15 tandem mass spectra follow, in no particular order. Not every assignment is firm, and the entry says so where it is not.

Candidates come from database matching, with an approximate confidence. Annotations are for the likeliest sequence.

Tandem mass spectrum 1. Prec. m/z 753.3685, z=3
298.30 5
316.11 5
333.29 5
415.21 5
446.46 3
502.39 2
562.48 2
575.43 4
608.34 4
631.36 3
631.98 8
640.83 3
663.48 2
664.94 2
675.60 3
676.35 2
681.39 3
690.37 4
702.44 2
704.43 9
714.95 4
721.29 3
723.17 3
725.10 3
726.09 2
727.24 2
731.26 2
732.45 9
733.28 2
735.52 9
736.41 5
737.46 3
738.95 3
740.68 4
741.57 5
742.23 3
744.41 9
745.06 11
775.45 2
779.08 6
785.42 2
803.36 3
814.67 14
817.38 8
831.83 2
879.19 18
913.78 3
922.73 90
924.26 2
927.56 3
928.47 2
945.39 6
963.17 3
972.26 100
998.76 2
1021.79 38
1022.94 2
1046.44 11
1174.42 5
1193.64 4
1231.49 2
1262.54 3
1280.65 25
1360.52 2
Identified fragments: {"608.34": "y9++", "779.08": "y12++", "814.67": "y13++", "879.19": "y14++", "922.73": "y15++", "972.26": "y16++", "1021.79": "y17++", "316.11": "b3", "415.21": "b4", "502.39": "b5", "631.36": "b6", "702.44": "b7", "817.38": "b8", "785.42": "b14++"}
Interpretation: DTVVSEADLLSFYEEEKQR [very strong, 99%]
Mods: none; Formula: C98H152N24O37; Monoisotopic mass: 2257.0750 Da; Cleavages seen: 9 of 18; Residues the ladder does not order: D1-T2, S11-E14, E15-R19

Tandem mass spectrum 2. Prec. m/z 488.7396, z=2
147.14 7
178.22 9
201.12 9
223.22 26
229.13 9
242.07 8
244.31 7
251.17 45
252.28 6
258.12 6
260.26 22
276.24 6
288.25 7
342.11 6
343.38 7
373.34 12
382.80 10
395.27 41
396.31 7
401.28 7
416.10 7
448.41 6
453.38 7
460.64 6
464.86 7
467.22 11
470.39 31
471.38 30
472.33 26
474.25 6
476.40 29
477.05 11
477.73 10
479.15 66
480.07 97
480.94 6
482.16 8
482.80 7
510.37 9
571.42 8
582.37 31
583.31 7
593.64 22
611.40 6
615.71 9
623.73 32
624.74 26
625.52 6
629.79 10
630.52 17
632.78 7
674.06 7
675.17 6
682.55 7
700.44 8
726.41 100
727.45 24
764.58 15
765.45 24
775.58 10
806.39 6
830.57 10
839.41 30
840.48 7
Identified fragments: {"147.14": "y1", "395.27": "y3", "510.37": "y4", "726.41": "y6", "839.41": "y7", "251.17": "b2", "467.22": "b4", "582.37": "b5", "276.24": "y2-H2O", "223.22": "a2", "480.07": "p-H2O++", "396.31": "y3 M+1", "583.31": "b5 M+1", "727.45": "y6 M+1", "840.48": "y7 M+1"}
Interpretation: HISEDTFK [moderate, 75%] or another sequence or form [very weak, 25%]

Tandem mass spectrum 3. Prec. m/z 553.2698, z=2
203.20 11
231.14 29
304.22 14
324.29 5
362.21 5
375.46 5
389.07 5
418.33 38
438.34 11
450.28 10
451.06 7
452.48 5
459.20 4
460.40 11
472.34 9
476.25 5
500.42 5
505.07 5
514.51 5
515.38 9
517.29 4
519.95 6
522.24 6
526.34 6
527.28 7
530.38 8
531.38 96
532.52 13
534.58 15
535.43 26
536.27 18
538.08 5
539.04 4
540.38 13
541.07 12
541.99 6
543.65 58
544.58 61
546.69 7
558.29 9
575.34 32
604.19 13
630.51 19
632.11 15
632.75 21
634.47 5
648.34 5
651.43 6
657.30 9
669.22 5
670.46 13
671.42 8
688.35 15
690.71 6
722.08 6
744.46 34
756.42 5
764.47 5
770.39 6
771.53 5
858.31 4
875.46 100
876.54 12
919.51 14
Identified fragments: nothing assigned
Interpretation: no peptide assigned

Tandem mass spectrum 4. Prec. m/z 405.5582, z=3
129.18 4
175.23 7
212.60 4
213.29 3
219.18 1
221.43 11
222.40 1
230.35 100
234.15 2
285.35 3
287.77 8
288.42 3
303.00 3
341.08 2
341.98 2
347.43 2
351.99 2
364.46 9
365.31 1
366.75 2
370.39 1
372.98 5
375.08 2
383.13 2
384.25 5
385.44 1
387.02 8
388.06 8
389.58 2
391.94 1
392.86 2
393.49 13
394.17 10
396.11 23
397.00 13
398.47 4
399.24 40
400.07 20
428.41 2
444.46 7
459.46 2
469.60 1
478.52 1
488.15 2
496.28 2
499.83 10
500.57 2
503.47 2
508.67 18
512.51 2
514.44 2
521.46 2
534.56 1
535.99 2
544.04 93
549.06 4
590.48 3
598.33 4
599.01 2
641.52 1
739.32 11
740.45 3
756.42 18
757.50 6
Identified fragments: {"175.23": "y1", "230.35": "y3++", "287.77": "y4++", "444.46": "y7++", "508.67": "y8++", "544.04": "y9++", "221.43": "b4++", "756.42": "b7", "739.32": "b7-NH3", "740.45": "b7-NH3 M+1", "757.50": "b7 M+1"}
Interpretation: KAQLAEDQRR [strong, 95%]
Mods: none; Formula: C49H87N19O17; Monoisotopic mass: 1213.6527 Da; Cleavages seen: 7 of 9; Residues the ladder does not order: A5-E6, Q8-R9

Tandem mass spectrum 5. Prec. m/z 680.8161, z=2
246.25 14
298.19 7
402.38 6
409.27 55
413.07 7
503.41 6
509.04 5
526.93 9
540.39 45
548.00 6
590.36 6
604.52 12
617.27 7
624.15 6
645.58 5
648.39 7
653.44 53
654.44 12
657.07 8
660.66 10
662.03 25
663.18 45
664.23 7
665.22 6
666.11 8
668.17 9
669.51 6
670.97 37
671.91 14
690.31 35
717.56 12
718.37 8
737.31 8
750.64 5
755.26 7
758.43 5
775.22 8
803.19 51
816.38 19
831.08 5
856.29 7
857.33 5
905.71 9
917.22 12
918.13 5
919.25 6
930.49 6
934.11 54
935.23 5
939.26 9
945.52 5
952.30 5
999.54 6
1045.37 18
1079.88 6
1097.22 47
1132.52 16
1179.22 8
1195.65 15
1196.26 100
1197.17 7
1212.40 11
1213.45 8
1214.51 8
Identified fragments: {"246.25": "y2", "409.27": "y3", "540.39": "y4", "653.44": "y5", "816.38": "y6", "930.49": "y7", "952.30": "b7", "1214.51": "b9", "298.19": "b2-H2O", "690.31": "b5-H2O", "654.44": "y5 M+1"}
Interpretation: EWDNYLMYVK [very strong, 99%]
Mods: none; Formula: C64H89N13O18S; Monoisotopic mass: 1359.6169 Da; Cleavages seen: 7 of 9; Residues the ladder does not order: E1-D3

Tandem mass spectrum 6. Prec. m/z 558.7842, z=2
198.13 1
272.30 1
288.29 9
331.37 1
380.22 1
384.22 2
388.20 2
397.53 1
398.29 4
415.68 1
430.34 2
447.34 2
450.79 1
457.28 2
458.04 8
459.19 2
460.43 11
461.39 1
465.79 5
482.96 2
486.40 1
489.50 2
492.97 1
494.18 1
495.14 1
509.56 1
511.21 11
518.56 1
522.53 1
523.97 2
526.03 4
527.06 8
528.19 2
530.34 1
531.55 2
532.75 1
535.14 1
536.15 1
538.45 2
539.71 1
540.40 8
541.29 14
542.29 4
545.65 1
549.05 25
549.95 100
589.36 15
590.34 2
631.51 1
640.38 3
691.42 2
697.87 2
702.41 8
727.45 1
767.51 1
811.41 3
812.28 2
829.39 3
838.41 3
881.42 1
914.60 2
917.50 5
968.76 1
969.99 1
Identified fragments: nothing assigned
Interpretation: unknown

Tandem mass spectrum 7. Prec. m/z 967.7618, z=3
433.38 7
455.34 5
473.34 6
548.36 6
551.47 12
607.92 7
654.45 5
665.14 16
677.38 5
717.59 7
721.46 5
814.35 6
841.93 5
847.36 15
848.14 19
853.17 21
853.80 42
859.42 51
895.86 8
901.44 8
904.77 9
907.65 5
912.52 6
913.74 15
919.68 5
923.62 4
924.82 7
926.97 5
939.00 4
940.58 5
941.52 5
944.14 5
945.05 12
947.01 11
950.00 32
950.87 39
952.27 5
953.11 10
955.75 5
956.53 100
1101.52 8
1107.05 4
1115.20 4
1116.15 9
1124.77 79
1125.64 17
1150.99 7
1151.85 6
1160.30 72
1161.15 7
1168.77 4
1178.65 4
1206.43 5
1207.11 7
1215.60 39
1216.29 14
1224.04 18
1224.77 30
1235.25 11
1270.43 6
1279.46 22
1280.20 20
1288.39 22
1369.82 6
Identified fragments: nothing assigned
Interpretation: no peptide assigned

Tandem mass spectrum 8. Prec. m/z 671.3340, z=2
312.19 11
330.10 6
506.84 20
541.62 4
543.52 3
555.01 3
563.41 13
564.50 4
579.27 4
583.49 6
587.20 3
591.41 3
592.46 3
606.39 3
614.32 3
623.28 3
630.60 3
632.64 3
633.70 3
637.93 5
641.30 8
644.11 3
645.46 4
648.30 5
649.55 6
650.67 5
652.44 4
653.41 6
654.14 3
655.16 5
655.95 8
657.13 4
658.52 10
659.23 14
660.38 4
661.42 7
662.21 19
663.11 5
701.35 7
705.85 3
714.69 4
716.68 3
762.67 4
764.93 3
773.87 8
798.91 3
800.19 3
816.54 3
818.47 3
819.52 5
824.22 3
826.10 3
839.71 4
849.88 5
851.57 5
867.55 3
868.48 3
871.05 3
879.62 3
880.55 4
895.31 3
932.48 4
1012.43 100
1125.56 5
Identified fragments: {"701.35": "y5", "1012.43": "y8", "506.84": "y8++", "1125.56": "y9", "563.41": "y9++", "330.10": "b3", "641.30": "b6", "312.19": "b3-H2O", "623.28": "b6-H2O", "662.21": "p-H2O++"}
Interpretation: DTIPDVYDYLK [moderate, 70%] or another sequence or form [very weak, 30%]

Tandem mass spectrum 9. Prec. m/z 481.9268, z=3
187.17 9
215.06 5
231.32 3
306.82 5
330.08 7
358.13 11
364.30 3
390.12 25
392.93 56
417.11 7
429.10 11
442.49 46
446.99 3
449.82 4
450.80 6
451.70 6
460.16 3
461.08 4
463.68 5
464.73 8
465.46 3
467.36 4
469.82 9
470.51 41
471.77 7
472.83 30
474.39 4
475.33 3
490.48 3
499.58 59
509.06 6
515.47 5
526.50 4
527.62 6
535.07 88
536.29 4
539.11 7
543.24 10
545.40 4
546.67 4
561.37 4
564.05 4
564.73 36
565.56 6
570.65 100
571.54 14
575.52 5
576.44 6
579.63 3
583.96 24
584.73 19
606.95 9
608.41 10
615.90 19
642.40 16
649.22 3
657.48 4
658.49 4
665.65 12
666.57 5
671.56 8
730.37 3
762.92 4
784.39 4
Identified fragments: {"364.30": "y6++", "784.39": "y7", "392.93": "y7++", "442.49": "y8++", "499.58": "y9++", "535.07": "y10++", "390.12": "y11+++", "561.37": "b5", "358.13": "b3-H2O", "429.10": "b4-H2O", "543.24": "b5-H2O", "642.40": "b6-H2O"}
Interpretation: EFVANVGDLPARR [strong, 95%]
Mods: none; Formula: C63H102N20O19; Monoisotopic mass: 1442.7630 Da; Cleavages seen: 6 of 12; Residues the ladder does not order: E1-F2, D8-R13

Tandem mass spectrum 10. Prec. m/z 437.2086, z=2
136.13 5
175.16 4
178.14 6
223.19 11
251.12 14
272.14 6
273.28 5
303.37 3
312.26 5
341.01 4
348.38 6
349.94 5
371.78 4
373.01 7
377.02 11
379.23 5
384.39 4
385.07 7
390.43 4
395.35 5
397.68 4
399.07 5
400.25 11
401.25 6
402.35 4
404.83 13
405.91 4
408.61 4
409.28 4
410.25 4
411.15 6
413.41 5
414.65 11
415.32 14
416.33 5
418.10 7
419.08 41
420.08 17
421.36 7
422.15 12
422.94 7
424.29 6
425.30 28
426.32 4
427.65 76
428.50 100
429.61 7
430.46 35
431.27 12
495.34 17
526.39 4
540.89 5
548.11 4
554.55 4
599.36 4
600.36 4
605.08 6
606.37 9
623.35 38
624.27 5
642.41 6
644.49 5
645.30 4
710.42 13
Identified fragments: nothing assigned
Interpretation: unidentified

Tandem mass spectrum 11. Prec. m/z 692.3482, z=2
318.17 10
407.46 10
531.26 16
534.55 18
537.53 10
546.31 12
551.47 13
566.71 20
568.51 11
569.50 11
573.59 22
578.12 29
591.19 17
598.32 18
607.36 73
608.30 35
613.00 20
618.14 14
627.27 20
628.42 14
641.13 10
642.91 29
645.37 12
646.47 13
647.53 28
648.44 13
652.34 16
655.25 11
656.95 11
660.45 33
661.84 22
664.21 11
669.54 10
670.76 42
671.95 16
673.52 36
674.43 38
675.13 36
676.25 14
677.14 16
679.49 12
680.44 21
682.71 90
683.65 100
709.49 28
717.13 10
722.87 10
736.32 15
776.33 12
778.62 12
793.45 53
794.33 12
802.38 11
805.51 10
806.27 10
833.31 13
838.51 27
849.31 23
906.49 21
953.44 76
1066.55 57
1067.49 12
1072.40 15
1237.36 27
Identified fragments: nothing assigned
Interpretation: unassigned

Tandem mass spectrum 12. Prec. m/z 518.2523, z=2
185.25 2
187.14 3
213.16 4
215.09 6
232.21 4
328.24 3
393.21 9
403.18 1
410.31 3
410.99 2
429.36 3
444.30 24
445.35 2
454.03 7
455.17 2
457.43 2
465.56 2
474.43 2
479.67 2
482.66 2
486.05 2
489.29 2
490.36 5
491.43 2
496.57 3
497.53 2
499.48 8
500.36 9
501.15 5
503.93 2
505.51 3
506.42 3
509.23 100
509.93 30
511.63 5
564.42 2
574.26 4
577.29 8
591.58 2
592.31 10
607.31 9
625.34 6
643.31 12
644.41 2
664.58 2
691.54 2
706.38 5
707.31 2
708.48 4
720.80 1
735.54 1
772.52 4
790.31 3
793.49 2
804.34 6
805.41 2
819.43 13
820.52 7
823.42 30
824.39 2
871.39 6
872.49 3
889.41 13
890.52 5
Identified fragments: nothing assigned
Interpretation: no confident match

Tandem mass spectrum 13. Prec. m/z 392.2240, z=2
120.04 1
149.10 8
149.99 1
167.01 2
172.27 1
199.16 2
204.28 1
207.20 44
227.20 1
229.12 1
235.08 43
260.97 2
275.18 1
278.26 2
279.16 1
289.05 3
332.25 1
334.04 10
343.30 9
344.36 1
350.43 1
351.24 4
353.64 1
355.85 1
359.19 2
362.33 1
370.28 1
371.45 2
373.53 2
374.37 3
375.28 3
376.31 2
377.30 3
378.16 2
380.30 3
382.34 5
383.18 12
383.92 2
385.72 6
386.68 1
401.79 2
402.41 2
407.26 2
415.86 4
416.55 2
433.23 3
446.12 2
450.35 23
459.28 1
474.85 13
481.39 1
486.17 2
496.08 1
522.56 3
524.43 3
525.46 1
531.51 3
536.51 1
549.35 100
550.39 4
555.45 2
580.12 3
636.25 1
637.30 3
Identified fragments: {"351.24": "y3", "450.35": "y4", "549.35": "y5", "235.08": "b2", "334.04": "b3", "637.30": "b6", "207.20": "a2", "383.18": "p-H2O++", "550.39": "y5 M+1"}
Interpretation: AYVVFGK [very weak, 35%] or SFVVFGK [very weak, 25%] or another sequence or form [weak, 40%]

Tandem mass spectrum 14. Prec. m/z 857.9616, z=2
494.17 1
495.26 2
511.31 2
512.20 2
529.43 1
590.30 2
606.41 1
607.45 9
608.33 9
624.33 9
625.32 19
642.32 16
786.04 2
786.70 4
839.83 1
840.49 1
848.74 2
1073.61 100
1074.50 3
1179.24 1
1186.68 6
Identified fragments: nothing assigned
Interpretation: none found

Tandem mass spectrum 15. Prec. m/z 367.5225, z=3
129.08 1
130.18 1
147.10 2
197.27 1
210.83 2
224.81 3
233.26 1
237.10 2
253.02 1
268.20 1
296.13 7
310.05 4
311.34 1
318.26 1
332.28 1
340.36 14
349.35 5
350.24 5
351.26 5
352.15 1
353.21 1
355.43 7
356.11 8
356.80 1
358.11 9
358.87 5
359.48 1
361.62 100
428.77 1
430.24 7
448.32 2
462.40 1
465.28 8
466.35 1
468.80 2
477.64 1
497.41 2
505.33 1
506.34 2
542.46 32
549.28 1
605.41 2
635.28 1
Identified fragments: {"147.10": "y1", "351.26": "y3", "465.28": "y4", "430.24": "y8++", "361.62": "p-H2O+++", "352.15": "y3 M+1"}
Interpretation: QLSHGLNM(ox)GK [moderate, 75%] or another sequence or form [very weak, 25%]

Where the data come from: The study's record names Bathymodiolus thermophilus and Bathymodiolus azoricus. Enzyme used for proteolysis: trypsin. The fragment scans are low resolution (about ±0.5 m/z).